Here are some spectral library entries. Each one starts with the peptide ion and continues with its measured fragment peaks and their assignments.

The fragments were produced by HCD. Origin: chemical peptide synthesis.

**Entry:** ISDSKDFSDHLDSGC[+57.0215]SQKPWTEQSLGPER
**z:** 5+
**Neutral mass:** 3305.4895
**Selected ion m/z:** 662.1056
110.072 : 7 [immonium H]
120.080 : 4 [immonium F]
127.086 : 3 [internal-GP-CO]
129.065 : 4
129.102 : 11
130.065 : 15
136.075 : 4
155.081 : 4 [internal-GP]
173.129 : 11 [a2]
175.119 : 13 [y1]
191.084 : 4
198.087 : 5
201.108 : 3 [y3(2+)]
201.123 : 5 [b2]
229.621 : 4 [y4(2+)]
231.097 : 4 [internal-TE]
240.097 : 4
256.146 : 9 [internal-PW-CO]
284.139 : 12 [internal-PW]
367.177 : 5
384.705 : 7 [y7-H2O(2+)]
385.192 : 6 [y7-NH3(2+)]
401.214 : 24 [y3]
441.205 : 8 [y4-NH3]
458.236 : 100 [y4]
514.225 : 6
552.748 : 5
566.749 : 9 [b10(2+)]
571.319 : 28 [y5]
606.642 : 3
623.297 : 4 [b11(2+)]
624.280 : 5
642.302 : 4
646.304 : 5 [b6]
658.352 : 37 [y6]
680.806 : 9 [b12(2+)]
715.310 : 4 [b13-H2O(2+)]
749.000 : 5
749.668 : 5
752.837 : 4 [b14(2+)]
753.347 : 4
755.010 : 4
761.348 : 4
764.343 : 4 [b20(3+)]
768.389 : 4 [y7-H2O]
769.390 : 7 [y7-NH3]
786.414 : 11 [y7]
792.020 : 5
792.353 : 9
798.019 : 5 [b21(3+)]
832.850 : 4 [b15(2+)]
833.350 : 5 [b15(2+) M+1]
835.032 : 4
841.040 : 6 [b22(3+)]
842.030 : 4
847.046 : 3
876.365 : 5 [b16(2+)]
931.387 : 5 [b17-H2O(2+)]
940.394 : 10 [b17(2+)]
948.917 : 6
949.403 : 6
995.440 : 5 [b9]
1004.442 : 4 [b18(2+)]
1132.509 : 4 [b10]
ID confidence: confident

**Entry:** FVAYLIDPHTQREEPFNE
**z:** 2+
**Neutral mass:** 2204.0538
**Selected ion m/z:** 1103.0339
219.149 : 7 [a2]
235.107 : 3 [internal-AY]
247.144 : 10 [b2]
262.103 : 5 [y2]
277.153 : 3 [internal-YL]
318.181 : 22 [b3]
348.191 : 10 [internal-AYL]
359.170 : 3 [internal-PFN]
431.264 : 5
447.261 : 4 [internal-VAYL]
453.250 : 13 [a4]
461.275 : 4 [internal-AYLI]
481.245 : 22 [b4]
489.197 : 3 [y4-NH3]
495.260 : 6
505.265 : 7 [internal-YLID]
506.223 : 39 [y4]
525.302 : 3
544.346 : 3
549.303 : 5
560.341 : 3
566.334 : 11 [a5]
576.303 : 7
594.328 : 33 [b5]
608.341 : 4
635.270 : 3 [y5]
679.416 : 4 [a6]
683.314 : 3 [y11-H2O(2+)]
692.317 : 21 [y11(2+)]
707.413 : 15 [b6]
709.377 : 10
749.829 : 4 [y12(2+)]
806.370 : 5 [y13(2+)]
822.441 : 32 [b7]
850.423 : 7 [b14(2+)]
862.912 : 9 [y14(2+)]
877.472 : 6
878.412 : 6
898.955 : 3 [b15(2+)]
920.405 : 7 [y7]
944.453 : 12 [y15(2+)]
971.456 : 3 [y16-NH3(2+)]
972.479 : 8 [b16(2+)]
979.968 : 18 [y16(2+)]
1029.507 : 13 [b17(2+)]
1030.010 : 19 [b17(2+) M+1]
1048.469 : 6 [y8]
1056.553 : 5 [b9]
1085.516 : 3
1094.044 : 16 [precursor-H2O(2+)]
1094.528 : 44 [precursor-NH3(2+)]
1149.521 : 10 [y9]
1157.605 : 3 [b10]
1285.658 : 3 [b11]
1286.601 : 4
1365.635 : 3 [y11-H2O]
1366.608 : 7 [y11-NH3]
1383.628 : 100 [y11]
1498.657 : 32 [y12]
1500.635 : 6
1571.800 : 3
1611.731 : 17 [y13]
1699.845 : 18 [b14]
1724.828 : 7 [y14]
ID confidence: confident

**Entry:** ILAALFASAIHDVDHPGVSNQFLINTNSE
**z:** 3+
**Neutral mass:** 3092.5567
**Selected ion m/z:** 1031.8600
199.180 : 15 [a2]
202.082 : 7 [internal-SN]
216.098 : 16 [internal-NT]
227.176 : 17 [b2]
235.092 : 14 [y2]
256.164 : 5 [internal-LAA]
298.213 : 12 [b3]
331.123 : 7 [y3-H2O]
332.106 : 7 [y3-NH3]
349.136 : 13 [y3]
369.249 : 17 [b4]
417.173 : 9 [internal-NTNS]
432.170 : 6 [y4-H2O]
433.157 : 6 [y4-NH3]
450.183 : 9 [y4]
482.330 : 5 [b5]
529.185 : 7
546.216 : 12 [y5-H2O]
547.200 : 18 [y5-NH3]
564.226 : 24 [y5]
629.398 : 5 [b6]
660.282 : 9 [y6-NH3]
677.309 : 9 [y6]
910.149 : 6
914.488 : 6 [b18(2+)]
914.996 : 7 [b18(2+) M+1]
916.149 : 9
982.837 : 5
1020.184 : 5
1020.502 : 6
1025.511 : 5
1026.202 : 7
1079.056 : 19 [b21(2+)]
1138.597 : 7
1152.598 : 36 [b22(2+)]
1195.141 : 6
1195.630 : 9
1197.572 : 5 [y22(2+)]
1200.625 : 5 [b23-NH3(2+)]
1209.141 : 54 [b23(2+)]
1209.634 : 100 [b23(2+) M+1]
1210.607 : 9
1224.573 : 6 [y23-NH3(2+)]
1233.090 : 6 [y23(2+)]
1251.673 : 5
1257.176 : 8 [b24-NH3(2+)]
1265.675 : 69 [b24(2+)]
1267.157 : 9
1298.122 : 7 [y24-NH3(2+)]
1298.604 : 8
1306.617 : 9 [y24(2+)]
1307.136 : 8
1322.700 : 23 [b25(2+)]
1351.716 : 7
1364.184 : 8
1364.715 : 10 [b26-NH3(2+)]
1373.179 : 6
1373.726 : 16
1374.207 : 5
1425.697 : 7 [y27-NH3(2+)]
1430.250 : 6 [b27(2+)]
1434.203 : 10 [y27(2+)]
1437.777 : 6 [b14]
1574.844 : 9 [b15]
ID confidence: confident

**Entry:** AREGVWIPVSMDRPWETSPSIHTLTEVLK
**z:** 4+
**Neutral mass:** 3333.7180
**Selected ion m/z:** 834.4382
110.071 : 100 [immonium H]
120.081 : 40
129.102 : 80 [y1-H2O]
130.086 : 42 [y1-NH3]
136.075 : 33
147.113 : 57 [y1]
159.091 : 29 [immonium W]
169.133 : 20 [internal-PV-CO]
175.119 : 23
183.148 : 20 [internal-IP-CO]
185.091 : 14 [internal-SP]
197.128 : 16 [internal-PV]
199.107 : 14
201.123 : 21 [internal-SI]
211.143 : 13 [internal-IP]
215.138 : 15 [internal-TL]
226.154 : 13
227.101 : 13
239.113 : 14 [internal-HT]
244.165 : 12
260.197 : 32 [y2]
461.767 : 16 [y8-H2O(2+)]
513.277 : 20 [b5]
582.290 : 13
589.355 : 12 [y5]
671.359 : 14 [a6]
681.360 : 14
699.356 : 66 [b6]
702.442 : 17 [y6]
749.379 : 14 [b13(2+)]
784.448 : 29 [a7]
803.500 : 28 [y7]
804.483 : 16
812.445 : 54 [b7]
845.086 : 15
864.094 : 17
872.434 : 22
878.432 : 21 [b23(3+)]
901.125 : 13
910.461 : 17
940.555 : 23 [y8]
941.528 : 13
944.470 : 33
955.468 : 18 [b16(2+)]
956.487 : 13
993.487 : 15
997.502 : 15 [b17-NH3(2+)]
1006.484 : 16
1035.512 : 18
1041.513 : 13
1049.510 : 12 [b18(2+)]
1050.023 : 27
1083.508 : 12
1119.039 : 15
1127.569 : 14
1132.561 : 19 [b20-H2O(2+)]
1133.047 : 25 [b20-NH3(2+)]
1141.565 : 44 [b20(2+)]
1142.053 : 45
1184.112 : 76
1198.114 : 36 [b21(2+)]
1198.598 : 52
1262.650 : 13
1341.654 : 15 [b12]
ID confidence: confident